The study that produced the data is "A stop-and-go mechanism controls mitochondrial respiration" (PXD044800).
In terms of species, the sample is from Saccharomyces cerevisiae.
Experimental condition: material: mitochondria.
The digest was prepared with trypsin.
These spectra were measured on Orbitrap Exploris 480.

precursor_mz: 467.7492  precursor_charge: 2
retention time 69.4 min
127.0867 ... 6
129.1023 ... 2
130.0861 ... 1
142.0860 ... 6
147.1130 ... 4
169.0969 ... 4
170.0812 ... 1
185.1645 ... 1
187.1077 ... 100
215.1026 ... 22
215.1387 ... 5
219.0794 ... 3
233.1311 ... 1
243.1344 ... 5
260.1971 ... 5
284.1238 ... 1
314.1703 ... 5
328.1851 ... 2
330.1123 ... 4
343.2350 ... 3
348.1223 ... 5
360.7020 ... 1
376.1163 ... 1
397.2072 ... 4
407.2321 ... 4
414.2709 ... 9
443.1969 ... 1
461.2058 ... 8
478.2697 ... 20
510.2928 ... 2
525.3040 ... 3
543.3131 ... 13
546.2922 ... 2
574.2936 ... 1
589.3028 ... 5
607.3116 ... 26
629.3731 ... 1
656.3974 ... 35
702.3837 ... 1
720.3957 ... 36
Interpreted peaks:
  147.1130 y1
  260.1971 y2
  407.2321 y3
  478.2697 y4
  607.3116 y5
  720.3957 y6
  360.7020 y6^2
  215.1026 b2
  328.1851 b3
  129.1023 y1-H2O
  130.0861 y1-NH3
  343.2350 y3-CH4SO
  414.2709 y4-CH4SO
  543.3131 y5-CH4SO
  589.3028 y5-H2O
  656.3974 y6-CH4SO
  702.3837 y6-H2O
  187.1077 a2
  215.1387 LE-CO internal
  219.0794 AM(ox) internal
  243.1344 LE internal
  314.1703 LEA internal
  330.1123 EAM(ox)-H2O internal
  348.1223 EAM(ox) internal
  461.2058 LEAM(ox) internal
What it could be: {"DVLEAM(ox)IK": "99%"}
Modifications: oxidation on M6; Calculated monoisotopic mass: 933.4841 Da; Precursor error: -0.3 ppm; Intensity explained: 90%; Backbone bonds with an ion: 6 of 7; Species: Saccharomyces cerevisiae; Order not shown by the fragments: D1-V2